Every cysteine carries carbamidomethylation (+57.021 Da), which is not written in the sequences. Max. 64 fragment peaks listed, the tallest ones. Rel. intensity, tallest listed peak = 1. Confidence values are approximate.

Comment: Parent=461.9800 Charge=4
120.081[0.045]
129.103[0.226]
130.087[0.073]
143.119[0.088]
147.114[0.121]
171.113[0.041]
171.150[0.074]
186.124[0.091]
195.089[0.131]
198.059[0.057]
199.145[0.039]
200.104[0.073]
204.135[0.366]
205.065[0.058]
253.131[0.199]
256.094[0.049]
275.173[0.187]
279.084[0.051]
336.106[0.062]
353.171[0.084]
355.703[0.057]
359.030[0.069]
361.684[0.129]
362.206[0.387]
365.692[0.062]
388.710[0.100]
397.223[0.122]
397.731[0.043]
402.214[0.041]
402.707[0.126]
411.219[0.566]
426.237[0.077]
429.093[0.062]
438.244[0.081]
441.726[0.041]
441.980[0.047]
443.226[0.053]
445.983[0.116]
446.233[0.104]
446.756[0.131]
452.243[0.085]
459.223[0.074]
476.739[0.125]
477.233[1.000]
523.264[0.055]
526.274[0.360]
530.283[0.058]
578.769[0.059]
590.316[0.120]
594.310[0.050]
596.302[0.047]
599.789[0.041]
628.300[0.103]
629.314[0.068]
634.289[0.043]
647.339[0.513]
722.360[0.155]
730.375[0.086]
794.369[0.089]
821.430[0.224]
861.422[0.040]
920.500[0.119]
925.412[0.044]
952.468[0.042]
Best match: GHKAEAQVVMM[+15.9949]GLDSAGK
How sure: 0.98
Calculated monoisotopic mass: 1843.8921 Da
Precursor mass error: -0.6 ppm
Matched intensity: 80%
Protein's organism: Homo sapiens
Measured neutral mass: 1843.891 Da
Explained peaks:
120.081[0.045] n/a
129.103[0.226] y1-18
130.087[0.073] y1-17
143.119[0.088] internal-GL-28
147.114[0.121] y1
171.113[0.041] internal-GL
171.150[0.074] internal-VV-28
186.124[0.091] y2-18
195.089[0.131] b2
198.059[0.057] n/a
199.145[0.039] internal-VV
200.104[0.073] internal-AQ
204.135[0.366] y2
205.065[0.058] internal-M[+15.9949]G
253.131[0.199] b5-18^2
256.094[0.049] n/a
275.173[0.187] y3
279.084[0.051] internal-MM[+15.9949]
336.106[0.062] internal-MM[+15.9949]G
353.171[0.084] b7-17^2
355.703[0.057] n/a
359.030[0.069] n/a
361.684[0.129] b7^2
362.206[0.387] y4
365.692[0.062] n/a
388.710[0.100] n/a
397.223[0.122] n/a
397.731[0.043] n/a
402.214[0.041] b8-18^2
402.707[0.126] b8-17^2
411.219[0.566] b8^2
426.237[0.077] n/a
429.093[0.062] n/a
438.244[0.081] n/a
441.726[0.041] n/a
441.980[0.047] n/a
443.226[0.053] n/a
445.983[0.116] prec-64^4
446.233[0.104] prec-64^4 13C
446.756[0.131] n/a
452.243[0.085] b9-17^2
459.223[0.074] y5-18
476.739[0.125] n/a
477.233[1.000] y5
523.264[0.055] b5
526.274[0.360] b10^2
530.283[0.058] n/a
578.769[0.059] n/a
590.316[0.120] y6
594.310[0.050] n/a
596.302[0.047] n/a
599.789[0.041] b11^2
628.300[0.103] b12^2
629.314[0.068] n/a
634.289[0.043] n/a
647.339[0.513] y7
722.360[0.155] b7
730.375[0.086] y8-64
794.369[0.089] y8
821.430[0.224] b8
861.422[0.040] y9-64
920.500[0.119] b9
925.412[0.044] y9
952.468[0.042] n/a

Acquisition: organism=Homo sapiens. Protease for the digest: trypsin. Ion dissociation was performed by HCD.